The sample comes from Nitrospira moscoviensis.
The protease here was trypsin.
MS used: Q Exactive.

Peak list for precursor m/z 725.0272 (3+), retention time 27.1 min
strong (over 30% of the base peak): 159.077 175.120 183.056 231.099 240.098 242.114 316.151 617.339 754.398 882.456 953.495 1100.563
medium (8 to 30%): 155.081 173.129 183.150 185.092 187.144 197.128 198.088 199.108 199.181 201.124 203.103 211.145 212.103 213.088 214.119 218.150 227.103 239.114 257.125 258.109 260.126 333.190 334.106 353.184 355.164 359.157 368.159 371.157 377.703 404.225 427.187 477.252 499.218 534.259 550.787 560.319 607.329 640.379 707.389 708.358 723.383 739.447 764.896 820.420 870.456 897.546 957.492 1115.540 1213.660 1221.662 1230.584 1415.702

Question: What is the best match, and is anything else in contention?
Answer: SATEQQLSDLFAQHGGVASAR
Chance of being right: 0.99
Other contenders: none

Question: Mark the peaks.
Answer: 159.077 = b2, 173.129 = internal LS-CO, 175.120 = y1, 201.124 = internal LS, 203.103 = internal TE-CO, 213.088 = internal TE-H2O, 214.119 = internal GGV, 231.099 = internal TE, 240.098 = internal EQ-H2O, 242.114 = b3-H2O, 257.125 = internal QQ, 258.109 = internal EQ, 260.126 = b3, 316.151 = internal LSD, 333.190 = y3, 359.157 = internal TEQ, 371.157 = b4-H2O, 377.703 = y8²⁺, 404.225 = y4, 477.252 = y10²⁺, 499.218 = b5-H2O, 550.787 = y11²⁺, 560.319 = y6, 607.329 = y12²⁺, 617.339 = y7, 708.358 = y14²⁺, 754.398 = y8, 764.896 = y15²⁺, 820.420 = y16-NH3²⁺, 882.456 = y9, 953.495 = y10, 1100.563 = y11, 1415.702 = y14

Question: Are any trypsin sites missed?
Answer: The peptide contains none.

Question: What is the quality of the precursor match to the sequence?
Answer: Using the theoretical m/z of 725.0259, one obtains an error of +1.8 ppm.

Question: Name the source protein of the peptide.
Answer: Putative RNA-binding protein RbpF (rbpF, A0A0K2GHG7), residues 13 to 33.

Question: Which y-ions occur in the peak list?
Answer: y1, y3, y4, y6, y7, y8, y9, y10, y11, y12, y14 and y15.